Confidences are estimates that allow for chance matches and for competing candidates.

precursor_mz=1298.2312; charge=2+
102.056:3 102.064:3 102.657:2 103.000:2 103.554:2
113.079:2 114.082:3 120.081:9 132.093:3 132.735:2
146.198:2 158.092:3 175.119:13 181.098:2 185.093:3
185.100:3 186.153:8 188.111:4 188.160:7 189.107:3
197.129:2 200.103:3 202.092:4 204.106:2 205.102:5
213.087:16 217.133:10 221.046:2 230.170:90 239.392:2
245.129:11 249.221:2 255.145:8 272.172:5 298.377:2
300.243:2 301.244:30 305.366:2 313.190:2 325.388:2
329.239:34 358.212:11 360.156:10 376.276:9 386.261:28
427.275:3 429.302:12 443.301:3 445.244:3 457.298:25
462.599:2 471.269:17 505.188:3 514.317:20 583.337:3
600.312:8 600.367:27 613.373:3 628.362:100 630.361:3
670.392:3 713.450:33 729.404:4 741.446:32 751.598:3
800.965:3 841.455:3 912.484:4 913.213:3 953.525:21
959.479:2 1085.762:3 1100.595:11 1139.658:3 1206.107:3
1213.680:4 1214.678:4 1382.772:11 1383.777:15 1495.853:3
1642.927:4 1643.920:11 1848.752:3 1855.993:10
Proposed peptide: (+229.16)-VGAGNLPDFLPFLLAQIEAQPR
Est. probability: 99%
Modified residues: a TMT 6/10/11-plex tag on the N-terminus | Precursor mass error: +2.1 ppm | Bond coverage: 15 of 21 | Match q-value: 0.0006 | Source protein: Cullin-associated NEDD8-dissociated protein 2 (Cand2, Q6ZQ73) | Protein positions: 887-908 | Species: Mus musculus | Precursor neutral mass: 2594.448 Da | Residues the ladder does not order: P7-D8, P11-L14, Q16-I17, A19-Q20
Annotated peaks: imm E 102.06, imm F 120.08, y1-NH3 158.09, y1 175.12, int(PD-CO) 185.09, int(AQ) 200.10, int(PD) 213.09, int(PF-CO) 217.13, cleaved tag 230.17, int(PF) 245.13, y2-NH3 255.15, y2 272.17, a1 301.24, int(LAQ) 313.19, b1 329.24, int(FLP) 358.21, int(PDF) 360.16, b2 386.26, a3 429.30, b3 457.30, y4 471.27, b4 514.32, y5 600.31, a5 600.37, b5 628.36, int(PFLLAQ) 670.39, a6 713.45, b6 741.45, y7 841.46, y8 912.48, b8 953.53, b9 1100.60, b10 1213.68, b10 M+1 1214.68, y12 1382.77, y12 M+1 1383.78, y13 1495.85, y14 1642.93

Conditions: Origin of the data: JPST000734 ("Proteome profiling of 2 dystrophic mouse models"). Source organism: Mus musculus. Sample details: strain: C57BL/6 background; material: tibialis anterior muscle; health: mixed: healthy and Duchenne muscular dystrophy models; time: 80 weeks of age; multiplexed genotypes: wild type, mdx, mdx52 (3 mice each); fraction: IEF fraction 38. The enzyme used for digestion was trypsin. For these measurements the instrument was Q Exactive and fragmentation was done by HCD.